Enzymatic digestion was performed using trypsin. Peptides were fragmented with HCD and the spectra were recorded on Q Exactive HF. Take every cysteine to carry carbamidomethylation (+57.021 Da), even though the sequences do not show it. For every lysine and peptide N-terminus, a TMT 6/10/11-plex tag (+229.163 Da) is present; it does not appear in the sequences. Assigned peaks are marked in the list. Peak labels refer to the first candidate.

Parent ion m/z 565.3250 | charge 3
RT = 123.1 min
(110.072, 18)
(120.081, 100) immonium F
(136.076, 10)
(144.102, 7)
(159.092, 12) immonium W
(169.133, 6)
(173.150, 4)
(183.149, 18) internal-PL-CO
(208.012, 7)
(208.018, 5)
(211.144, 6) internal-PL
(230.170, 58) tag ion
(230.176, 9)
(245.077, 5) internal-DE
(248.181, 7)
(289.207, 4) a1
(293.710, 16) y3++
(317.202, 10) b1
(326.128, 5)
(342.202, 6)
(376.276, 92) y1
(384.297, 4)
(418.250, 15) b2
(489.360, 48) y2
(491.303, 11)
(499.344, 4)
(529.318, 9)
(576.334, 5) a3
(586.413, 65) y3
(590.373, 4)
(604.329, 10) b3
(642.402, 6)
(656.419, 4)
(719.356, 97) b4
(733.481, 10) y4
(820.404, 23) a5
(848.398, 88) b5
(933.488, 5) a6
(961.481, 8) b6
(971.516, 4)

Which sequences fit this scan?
{"STWDEIFPLK": 0.99}

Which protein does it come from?
Pre-mRNA cleavage complex 2 protein Pcf11 (PCF11, O94913), residues 120 to 129.

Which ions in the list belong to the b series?
b1, b2, b3, b4, b5 and b6.

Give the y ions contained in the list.
y1, y2, y3 and y4.

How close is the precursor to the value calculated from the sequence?
The computed m/z is 565.3237; the error is therefore +2.3 ppm.